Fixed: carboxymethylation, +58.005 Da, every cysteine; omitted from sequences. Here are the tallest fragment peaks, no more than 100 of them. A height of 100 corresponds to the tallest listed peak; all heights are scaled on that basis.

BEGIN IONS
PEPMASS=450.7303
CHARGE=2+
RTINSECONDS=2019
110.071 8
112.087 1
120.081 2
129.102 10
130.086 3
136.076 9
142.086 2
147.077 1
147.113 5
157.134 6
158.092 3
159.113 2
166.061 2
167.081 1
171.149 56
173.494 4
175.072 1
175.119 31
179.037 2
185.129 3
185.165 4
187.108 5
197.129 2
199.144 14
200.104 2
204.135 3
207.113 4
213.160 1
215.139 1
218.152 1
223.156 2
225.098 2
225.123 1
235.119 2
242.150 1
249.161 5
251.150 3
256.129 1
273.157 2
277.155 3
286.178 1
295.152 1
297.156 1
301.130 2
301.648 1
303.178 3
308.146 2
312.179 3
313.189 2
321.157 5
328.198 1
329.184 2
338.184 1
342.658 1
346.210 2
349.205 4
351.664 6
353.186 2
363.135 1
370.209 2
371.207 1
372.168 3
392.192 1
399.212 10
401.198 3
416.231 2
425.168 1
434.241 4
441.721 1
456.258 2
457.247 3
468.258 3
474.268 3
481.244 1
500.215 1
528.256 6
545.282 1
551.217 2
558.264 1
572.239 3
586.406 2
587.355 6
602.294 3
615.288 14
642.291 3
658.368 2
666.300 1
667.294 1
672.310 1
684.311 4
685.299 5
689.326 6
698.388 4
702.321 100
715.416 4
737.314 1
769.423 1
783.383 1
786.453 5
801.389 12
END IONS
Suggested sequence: VVSSESHR (confident)
Modifications: none | Share of listed intensity explained: 61% | Bonds covered: 7 of 7 | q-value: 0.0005 | Species: Homo sapiens | Cleavage: one end was not made by the enzyme | Order not fixed by the main ion series: none
Interpreted peaks: y1 +R at 175.119 | y2 +H at 312.179 | y3 +S at 399.212 | y4 +E at 528.256 | y5 +S at 615.288 | y5^2 at 308.146 | y6 +S at 702.321 | y6^2 at 351.664 | y7 +V at 801.389 | y7^2 at 401.198 | b2 +VV at 199.144 | b3 +S at 286.178 | y1-NH3 at 158.092 | y2-NH3 at 295.152 | y6-H2O at 684.311 | y6-NH3 at 685.299 | y6-H2O^2 at 342.658 | y7-H2O at 783.383 | y7-H2O^2 at 392.192 | a2 at 171.149 | internal SS-CO at 147.077 | internal VS-CO at 159.113 | internal SS at 175.072 | internal VS at 187.108 | internal SH at 225.098 | immonium H at 110.071 | immonium R-NH3 at 112.087

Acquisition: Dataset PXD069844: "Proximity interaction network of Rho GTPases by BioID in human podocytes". Sample organism: Homo sapiens. Sample details: material: immortalized podocytes, streptavidin pulldown; treatment: BioID bait Rac1; genotype: nucleotide-free mutant. Cleavage enzyme: trypsin. Instrument used: Orbitrap Fusion.